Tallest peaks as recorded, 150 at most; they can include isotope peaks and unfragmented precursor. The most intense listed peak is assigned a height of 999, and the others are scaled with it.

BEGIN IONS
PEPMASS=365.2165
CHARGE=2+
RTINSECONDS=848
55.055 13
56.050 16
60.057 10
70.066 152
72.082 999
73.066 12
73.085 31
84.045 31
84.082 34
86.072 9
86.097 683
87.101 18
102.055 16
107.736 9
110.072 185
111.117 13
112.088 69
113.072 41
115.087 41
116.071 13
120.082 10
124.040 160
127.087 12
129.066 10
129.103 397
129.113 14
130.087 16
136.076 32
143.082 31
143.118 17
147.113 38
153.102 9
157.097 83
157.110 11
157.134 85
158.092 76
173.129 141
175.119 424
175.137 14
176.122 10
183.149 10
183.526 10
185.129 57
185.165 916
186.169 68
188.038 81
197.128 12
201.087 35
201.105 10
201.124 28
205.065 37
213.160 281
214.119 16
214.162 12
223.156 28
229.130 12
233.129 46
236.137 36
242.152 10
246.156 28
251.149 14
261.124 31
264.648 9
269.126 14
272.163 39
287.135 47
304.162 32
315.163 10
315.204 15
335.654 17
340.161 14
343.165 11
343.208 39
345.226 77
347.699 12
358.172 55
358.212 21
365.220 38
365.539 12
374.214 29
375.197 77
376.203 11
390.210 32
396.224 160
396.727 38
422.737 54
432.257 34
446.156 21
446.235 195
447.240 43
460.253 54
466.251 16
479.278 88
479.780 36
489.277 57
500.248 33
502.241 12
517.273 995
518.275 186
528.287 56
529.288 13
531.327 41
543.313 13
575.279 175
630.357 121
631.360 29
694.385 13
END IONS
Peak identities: 175.12 = y(1) +R, 304.16 = y(2) +E, 375.20 = y(3) +A, 446.24 = y(4) +A, 517.27 = y(5) +A, 630.36 = y(6) +L, 213.16 = b(2) +VL, 157.11 = y(1)-H2O, 158.09 = y(1)-NH3, 287.14 = y(2)-NH3, 358.17 = y(3)-NH3, 500.25 = y(5)-NH3, 185.17 = a(2), 115.09 = internal AA-CO, 143.08 = internal AA, 157.13 = internal LA-CO, 185.13 = internal LA, 201.09 = internal AE, 214.12 = internal AAA, 343.17 = internal AAAE, 72.08 = Imm-V, 84.05 = Imm-E-H2O, 86.10 = Imm-L/I, 102.06 = Imm-E, 112.09 = Imm-R-NH3, 129.11 = Imm-R, 73.09 = Imm-V 13C, 87.10 = Imm-L/I 13C, 176.12 = y(1) 13C, 186.17 = a(2) 13C, 214.16 = b(2) 13C, 376.20 = y(3) 13C, 447.24 = y(4) 13C, 518.28 = y(5) 13C, 631.36 = y(6) 13C
Call: VLAAAER (0.85); or VIAAAER (0.15)
Mods: none | Precursor mass error: +0.5 ppm | Cleavages seen: 6 of 6 | Residues the ladder does not order: none

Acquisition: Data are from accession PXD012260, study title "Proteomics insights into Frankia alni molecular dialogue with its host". The sample was sourced from Frankia alni ACN14a. Conditions of this sample: strain: ACN14a. Digest: trypsin. Acquired on Q Exactive.